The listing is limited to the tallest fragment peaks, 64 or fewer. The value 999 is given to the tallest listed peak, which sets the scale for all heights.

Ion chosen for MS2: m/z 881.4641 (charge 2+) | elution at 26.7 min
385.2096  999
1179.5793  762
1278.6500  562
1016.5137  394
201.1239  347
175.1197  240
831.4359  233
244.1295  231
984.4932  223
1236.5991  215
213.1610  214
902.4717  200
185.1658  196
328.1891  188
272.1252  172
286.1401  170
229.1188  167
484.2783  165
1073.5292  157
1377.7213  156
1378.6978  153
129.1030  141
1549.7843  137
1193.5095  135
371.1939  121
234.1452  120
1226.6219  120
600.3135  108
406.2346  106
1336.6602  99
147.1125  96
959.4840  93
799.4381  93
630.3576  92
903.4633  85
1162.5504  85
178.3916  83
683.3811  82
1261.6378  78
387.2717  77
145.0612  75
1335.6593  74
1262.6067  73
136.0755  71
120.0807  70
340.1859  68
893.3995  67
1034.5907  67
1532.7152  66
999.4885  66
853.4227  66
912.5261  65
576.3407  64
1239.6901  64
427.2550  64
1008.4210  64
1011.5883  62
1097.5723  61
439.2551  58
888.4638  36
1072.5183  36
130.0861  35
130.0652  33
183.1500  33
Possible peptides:
1. VLD[+57.0215]VVYNASNNELVR (prob. 90%)
Modified residues: carbamidomethylation on D3 | Molecular formula: C76H124N22O26 | Monoisotopic mass: 1760.9057 Da | Mass error: +4.5 ppm | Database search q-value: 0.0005 | Protein match: Small ribosomal subunit protein eS8z (RPS8A, Q93VG5) | Location: 79-93 | Taxon: Arabidopsis thaliana | Residues whose order the peaks leave open: V1-L2, S9-N10, N11-E12, L13-V14
Peak identities: 136.0755 (immonium Y), 175.1197 (y1), 185.1658 (a2), 213.1610 (b2), 244.1295 (internal D[+57.0215]V-CO), 272.1252 (internal D[+57.0215]V), 286.1401 (internal LD[+57.0215]), 371.1939 (internal D[+57.0215]VV), 385.2096 (b3), 387.2717 (y3), 484.2783 (b4), 630.3576 (y5), 831.4359 (y7), 902.4717 (y8), 999.4885 (y9-NH3), 1016.5137 (y9), 1162.5504 (y10-NH3), 1179.5793 (y10), 1278.6500 (y11), 1377.7213 (y12)

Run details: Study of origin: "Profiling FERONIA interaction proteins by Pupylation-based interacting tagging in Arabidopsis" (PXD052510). Derived from Arabidopsis thaliana. Experimental condition: strain: Col-0; extract: anti-FLAG immunoprecipitation of pupylated proteins. The proteins underwent trypsin digestion. The spectra come from Orbitrap Fusion Lumos, and fragmentation was by HCD.